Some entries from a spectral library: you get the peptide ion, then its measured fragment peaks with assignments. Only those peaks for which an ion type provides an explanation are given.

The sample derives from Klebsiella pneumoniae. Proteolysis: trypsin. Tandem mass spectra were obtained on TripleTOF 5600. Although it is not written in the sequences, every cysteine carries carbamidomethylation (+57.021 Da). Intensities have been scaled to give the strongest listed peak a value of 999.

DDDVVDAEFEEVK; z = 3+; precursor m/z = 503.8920
346.09=999 b3
231.06=528 b2
406.16=357 internal-EFE
203.06=311 a2
445.16=270 b4
651.34=264 y5
780.39=146 y6
486.26=144 y4-H2O
388.15=98 internal-EFE-H2O
762.37=92 y6-H2O
375.23=85 y3
286.14=82 internal-VDA
228.17=72 y2-H2O
Confidence: 0.99